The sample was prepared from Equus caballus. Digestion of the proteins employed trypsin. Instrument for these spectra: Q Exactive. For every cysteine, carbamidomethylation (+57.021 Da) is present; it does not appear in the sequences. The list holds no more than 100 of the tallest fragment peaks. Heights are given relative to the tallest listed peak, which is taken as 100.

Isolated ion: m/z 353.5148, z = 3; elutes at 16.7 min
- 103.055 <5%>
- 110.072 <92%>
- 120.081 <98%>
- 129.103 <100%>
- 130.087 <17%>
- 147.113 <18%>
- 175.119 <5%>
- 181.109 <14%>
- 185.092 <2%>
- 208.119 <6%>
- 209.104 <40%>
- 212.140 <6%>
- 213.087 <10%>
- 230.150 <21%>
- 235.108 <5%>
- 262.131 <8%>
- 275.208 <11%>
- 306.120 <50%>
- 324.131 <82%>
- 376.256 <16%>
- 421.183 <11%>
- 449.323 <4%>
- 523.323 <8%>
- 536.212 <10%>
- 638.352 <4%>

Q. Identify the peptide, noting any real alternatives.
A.
1. HADPDFTKK, high

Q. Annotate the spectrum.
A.
immonium H	110.072
immonium F	120.081
y1-18	129.103
y1-17	130.087
y1	147.113
a2	181.109
int. DP-28	185.092
b2	209.104
int. TK-18	212.140
int. DP	213.087
int. TK	230.150
y2	275.208
b3-18	306.120
b3	324.131
y3	376.256
b4	421.183
y4	523.323
b5	536.212
y5	638.352

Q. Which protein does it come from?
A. Inter-alpha-trypsin inhibitor heavy chain 2 (ITIH2, F7DAF6), residues 574 to 582.

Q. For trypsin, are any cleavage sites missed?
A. The number of missed sites is 1: after K8.

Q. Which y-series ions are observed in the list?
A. y1, y2, y3, y4 and y5.